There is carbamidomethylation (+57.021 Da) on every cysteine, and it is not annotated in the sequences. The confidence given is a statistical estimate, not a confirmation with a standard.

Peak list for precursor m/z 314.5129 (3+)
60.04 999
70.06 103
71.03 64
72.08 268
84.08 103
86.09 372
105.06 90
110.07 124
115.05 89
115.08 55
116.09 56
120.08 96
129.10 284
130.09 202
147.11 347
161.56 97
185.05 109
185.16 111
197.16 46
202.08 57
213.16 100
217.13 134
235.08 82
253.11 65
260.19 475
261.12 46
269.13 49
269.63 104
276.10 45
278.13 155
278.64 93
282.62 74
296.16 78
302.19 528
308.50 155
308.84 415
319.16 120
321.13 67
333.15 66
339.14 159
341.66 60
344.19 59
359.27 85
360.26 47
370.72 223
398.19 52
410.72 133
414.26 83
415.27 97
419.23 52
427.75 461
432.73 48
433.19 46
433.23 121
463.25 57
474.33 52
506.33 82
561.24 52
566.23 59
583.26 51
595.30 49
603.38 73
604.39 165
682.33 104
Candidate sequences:
  SNHPFVIK | secure, 99%
Explained intensity: 70%
Bond coverage: 7 of 7
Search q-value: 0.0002
Peak labels:
60.04  a1
302.19  y5²⁺
260.19  y2
427.75  y7²⁺
308.84  prec-NH3³⁺
86.09  Imm-L/I
147.11  y1
129.10  y1-H2O
72.08  Imm-V
370.72  y6²⁺
130.09  y1-NH3
339.14  b3
308.50  prec-H2O³⁺
110.07  Imm-H
185.05  b2-NH3
682.33  b6
70.06  Imm-P
84.08  Imm-K-NH3
161.56  b3-NH3²⁺
120.08  Imm-F
359.27  y3
506.33  y4
603.38  y5
321.13  b3-H2O
333.15  b6-NH3²⁺
341.66  b6²⁺
566.23  b5-NH3
344.19  PFV internal
202.08  b2
419.23  y7-NH3²⁺
583.26  b5

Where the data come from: The sample derives from Morus alba. The sample: material: suspension culture cells; extract: total protein, phenol extraction, tryptic digest. The proteins had been digested by trypsin. Spectra were recorded on 6550 iFunnel Q-TOF LC/MS using CID fragmentation.